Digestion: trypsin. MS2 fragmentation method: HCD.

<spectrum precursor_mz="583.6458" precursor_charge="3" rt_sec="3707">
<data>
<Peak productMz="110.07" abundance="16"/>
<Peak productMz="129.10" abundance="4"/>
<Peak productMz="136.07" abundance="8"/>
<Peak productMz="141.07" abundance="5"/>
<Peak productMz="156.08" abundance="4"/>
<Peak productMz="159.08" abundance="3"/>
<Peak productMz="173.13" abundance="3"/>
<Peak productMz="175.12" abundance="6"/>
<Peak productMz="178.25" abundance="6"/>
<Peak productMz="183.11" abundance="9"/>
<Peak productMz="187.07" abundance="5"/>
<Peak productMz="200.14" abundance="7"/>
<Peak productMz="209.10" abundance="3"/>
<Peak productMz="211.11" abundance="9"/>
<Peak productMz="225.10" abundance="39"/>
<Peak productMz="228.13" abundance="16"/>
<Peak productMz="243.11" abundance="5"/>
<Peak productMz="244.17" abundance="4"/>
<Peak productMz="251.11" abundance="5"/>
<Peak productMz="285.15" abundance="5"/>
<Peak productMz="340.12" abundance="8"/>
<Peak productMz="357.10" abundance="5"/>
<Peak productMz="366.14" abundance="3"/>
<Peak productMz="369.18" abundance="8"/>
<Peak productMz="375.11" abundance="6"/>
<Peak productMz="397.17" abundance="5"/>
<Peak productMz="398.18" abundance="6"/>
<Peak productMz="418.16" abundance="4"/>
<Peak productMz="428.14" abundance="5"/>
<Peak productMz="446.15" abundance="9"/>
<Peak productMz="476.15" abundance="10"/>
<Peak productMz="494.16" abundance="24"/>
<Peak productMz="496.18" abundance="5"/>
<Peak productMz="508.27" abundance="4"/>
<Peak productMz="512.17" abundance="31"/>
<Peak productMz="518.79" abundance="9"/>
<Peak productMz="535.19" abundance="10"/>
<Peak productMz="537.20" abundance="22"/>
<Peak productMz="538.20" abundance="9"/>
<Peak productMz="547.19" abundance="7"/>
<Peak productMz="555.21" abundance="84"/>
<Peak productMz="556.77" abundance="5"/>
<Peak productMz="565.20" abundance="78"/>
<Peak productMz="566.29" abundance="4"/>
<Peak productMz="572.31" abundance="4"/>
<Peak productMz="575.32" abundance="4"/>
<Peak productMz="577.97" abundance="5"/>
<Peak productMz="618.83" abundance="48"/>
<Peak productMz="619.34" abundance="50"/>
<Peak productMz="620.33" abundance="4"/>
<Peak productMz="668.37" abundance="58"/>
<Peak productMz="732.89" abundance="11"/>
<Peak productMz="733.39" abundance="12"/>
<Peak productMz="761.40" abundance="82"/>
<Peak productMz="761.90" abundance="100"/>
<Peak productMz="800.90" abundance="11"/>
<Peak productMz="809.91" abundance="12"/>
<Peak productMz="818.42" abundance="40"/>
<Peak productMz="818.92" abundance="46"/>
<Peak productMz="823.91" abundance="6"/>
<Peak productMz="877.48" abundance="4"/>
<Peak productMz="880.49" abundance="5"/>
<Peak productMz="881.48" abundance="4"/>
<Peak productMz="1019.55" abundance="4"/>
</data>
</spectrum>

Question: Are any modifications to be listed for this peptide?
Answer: No modifications to list.

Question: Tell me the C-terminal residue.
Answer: Arginine, R.

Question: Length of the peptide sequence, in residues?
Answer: 15 residues long.

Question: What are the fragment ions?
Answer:
m/z 110.07: imm(H)
m/z 175.12: y1
m/z 200.14: a2
m/z 211.11: b2-NH3
m/z 228.13: b2
m/z 285.15: b3
m/z 397.17: b4-NH3
m/z 518.79: y8²⁺
m/z 566.29: b6-H2O
m/z 577.97: parent-NH3³⁺
m/z 618.83: y10²⁺
m/z 619.34: y10²⁺ isotope
m/z 668.37: y11²⁺
m/z 732.89: y12²⁺
m/z 733.39: y12²⁺ isotope
m/z 761.40: y13²⁺
m/z 761.90: y13²⁺ isotope
m/z 809.91: y14-NH3²⁺
m/z 818.42: y14²⁺
m/z 818.92: y14²⁺ isotope
m/z 1019.55: y8-NH3

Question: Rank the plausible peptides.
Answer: LNGEVAERPQHLVMR [confident, 99%]